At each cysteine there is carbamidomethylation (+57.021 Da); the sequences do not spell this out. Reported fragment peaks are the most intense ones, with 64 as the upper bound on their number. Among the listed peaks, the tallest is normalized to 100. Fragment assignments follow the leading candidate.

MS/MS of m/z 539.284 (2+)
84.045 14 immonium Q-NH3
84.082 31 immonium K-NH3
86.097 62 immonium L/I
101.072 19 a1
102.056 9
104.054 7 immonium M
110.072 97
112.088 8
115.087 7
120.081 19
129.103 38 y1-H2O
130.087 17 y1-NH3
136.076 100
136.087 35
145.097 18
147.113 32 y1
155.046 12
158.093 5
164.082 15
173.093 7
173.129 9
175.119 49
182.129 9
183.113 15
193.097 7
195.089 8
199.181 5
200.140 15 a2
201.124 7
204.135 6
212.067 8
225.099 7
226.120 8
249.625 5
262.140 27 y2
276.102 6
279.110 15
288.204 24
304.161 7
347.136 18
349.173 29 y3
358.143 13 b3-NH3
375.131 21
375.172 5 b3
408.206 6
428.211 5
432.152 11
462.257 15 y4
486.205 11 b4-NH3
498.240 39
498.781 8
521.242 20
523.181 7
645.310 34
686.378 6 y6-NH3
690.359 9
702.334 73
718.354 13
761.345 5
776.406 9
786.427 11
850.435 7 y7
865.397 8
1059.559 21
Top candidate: QVM(ox)QLISDK [very strong]
Mods: oxidation on M3
Chemical formula: C45H80N12O16S
Share of listed intensity explained: 29%
Bonds covered: 6 of 8
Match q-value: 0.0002
Measured neutral mass: 1076.553 Da

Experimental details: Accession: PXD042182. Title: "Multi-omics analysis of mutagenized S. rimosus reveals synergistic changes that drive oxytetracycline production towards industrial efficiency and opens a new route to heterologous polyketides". Sample organism: Streptomyces rimosus subsp. rimosus. The sample: material: cells. enzyme=trypsin. Instrument of acquisition: Q Exactive HF. Charge deconvolution was applied to those fragments whose charge was readable.